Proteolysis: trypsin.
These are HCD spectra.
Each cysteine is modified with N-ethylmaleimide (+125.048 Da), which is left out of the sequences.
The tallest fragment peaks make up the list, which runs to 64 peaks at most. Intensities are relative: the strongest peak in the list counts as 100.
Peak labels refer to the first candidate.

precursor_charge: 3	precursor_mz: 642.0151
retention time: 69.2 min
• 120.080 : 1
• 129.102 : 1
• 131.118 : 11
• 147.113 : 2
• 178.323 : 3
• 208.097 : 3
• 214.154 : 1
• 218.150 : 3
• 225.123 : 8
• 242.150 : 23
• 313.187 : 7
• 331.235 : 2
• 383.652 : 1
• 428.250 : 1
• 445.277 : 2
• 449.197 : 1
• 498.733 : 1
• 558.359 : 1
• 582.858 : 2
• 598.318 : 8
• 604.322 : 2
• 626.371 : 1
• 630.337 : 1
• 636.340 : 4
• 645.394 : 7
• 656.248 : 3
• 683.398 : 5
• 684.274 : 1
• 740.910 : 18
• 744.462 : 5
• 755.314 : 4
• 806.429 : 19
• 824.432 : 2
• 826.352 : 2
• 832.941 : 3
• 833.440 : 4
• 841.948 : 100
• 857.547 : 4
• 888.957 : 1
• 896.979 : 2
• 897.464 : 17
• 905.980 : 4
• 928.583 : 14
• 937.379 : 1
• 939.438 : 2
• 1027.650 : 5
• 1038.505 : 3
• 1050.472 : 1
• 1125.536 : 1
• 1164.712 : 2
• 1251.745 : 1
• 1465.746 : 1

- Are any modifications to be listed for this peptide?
  No.

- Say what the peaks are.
  147.113 y1, 218.150 y2, 331.235 y3, 445.277 y4, 558.359 y5, 645.394 y6, 744.462 y7, 857.547 y8, 928.583 y9, 1027.650 y10, 1164.712 y11, 582.858 y11++, 1251.745 y12, 626.371 y12++, 683.398 y13++, 740.910 y14++, 806.429 y15++, 841.948 y16++, 905.980 y17++, 604.322 y17+++, 242.150 b2, 313.187 b3, 449.197 b8++, 498.733 b9++, 129.102 y1-H2O, 428.250 y4-NH3, 832.941 y16-H2O++, 833.440 y16-NH3++, 896.979 y17-H2O++, 897.464 y17-NH3++, 225.123 b2-NH3, 1050.472 b10-NH3, 214.154 a2, 636.340 precursor-NH3+++

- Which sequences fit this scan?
  LQAMDNSHVALVSLNLAK (prob. 0.99)